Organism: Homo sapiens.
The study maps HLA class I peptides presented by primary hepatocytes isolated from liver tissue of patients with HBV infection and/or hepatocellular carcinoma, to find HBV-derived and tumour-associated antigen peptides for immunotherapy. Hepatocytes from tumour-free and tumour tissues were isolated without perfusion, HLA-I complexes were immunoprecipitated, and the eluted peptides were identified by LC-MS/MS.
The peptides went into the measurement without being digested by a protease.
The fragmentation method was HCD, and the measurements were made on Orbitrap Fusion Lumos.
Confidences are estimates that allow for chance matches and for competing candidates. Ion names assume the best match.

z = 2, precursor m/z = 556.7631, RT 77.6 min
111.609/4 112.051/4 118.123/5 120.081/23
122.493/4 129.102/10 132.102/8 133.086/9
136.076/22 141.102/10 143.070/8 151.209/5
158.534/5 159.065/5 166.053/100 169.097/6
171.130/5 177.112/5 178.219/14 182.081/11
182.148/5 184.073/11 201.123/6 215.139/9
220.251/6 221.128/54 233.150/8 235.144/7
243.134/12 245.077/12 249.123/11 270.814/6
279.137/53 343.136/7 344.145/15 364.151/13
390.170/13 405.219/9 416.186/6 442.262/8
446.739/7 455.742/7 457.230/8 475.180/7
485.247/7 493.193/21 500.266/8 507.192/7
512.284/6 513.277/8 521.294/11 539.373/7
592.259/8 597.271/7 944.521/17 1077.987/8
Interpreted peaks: immonium F at 120.081, y(1) at 166.053, y(2)-CH4SO at 215.139, a(2) at 221.128, int LE at 243.134, int DE at 245.077, b(2) at 249.123, y(2) at 279.137, int DEV at 344.145, b(3) at 364.151, y(3)-H2O at 390.170, int DEVL at 457.230, b(4)-H2O at 475.180, b(4) at 493.193, b(5) at 592.259
Matches: {"TFDEVLELM[+15.9949]": 0.99}
Modified residues: oxidation on M9; Formula: C49H77N9O18S; Calculated monoisotopic mass: 1111.5107 Da; Matched intensity: 53%; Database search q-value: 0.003; Protein match: HEAT repeat-containing protein 5B (HEATR5B, Q9P2D3); Stretches of unproven order: T1-F2, L6-E7